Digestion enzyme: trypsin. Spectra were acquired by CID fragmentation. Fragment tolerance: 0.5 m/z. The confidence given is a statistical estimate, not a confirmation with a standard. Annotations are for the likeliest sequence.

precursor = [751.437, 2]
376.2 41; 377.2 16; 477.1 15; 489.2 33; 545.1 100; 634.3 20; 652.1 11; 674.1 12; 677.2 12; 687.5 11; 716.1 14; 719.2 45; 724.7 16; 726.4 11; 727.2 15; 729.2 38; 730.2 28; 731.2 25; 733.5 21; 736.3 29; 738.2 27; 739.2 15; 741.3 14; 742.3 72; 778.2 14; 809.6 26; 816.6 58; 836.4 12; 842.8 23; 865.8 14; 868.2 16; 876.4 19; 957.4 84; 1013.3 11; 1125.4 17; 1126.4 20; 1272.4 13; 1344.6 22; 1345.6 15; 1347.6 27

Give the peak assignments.
- precursor-H2O 2+, 742.3
- y1, 376.2
- y2, 489.2
- y4-NH3, 736.3
- b4, 634.3
- b8, 1126.4
- y8, 1125.4
- b7, 1013.3

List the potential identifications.
(tmt)-FGSLDTYLK(tmt)
Chance of being right: 99%
Runners-up: none

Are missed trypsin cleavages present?
Missed cleavages: none.

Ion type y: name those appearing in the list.
y1, y2 and y8.

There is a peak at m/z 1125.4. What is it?
m/z 1125.4 represents y8, namely the last 8 residues (GSLDTYLK), charge 1+.

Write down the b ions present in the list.
b4, b7 and b8.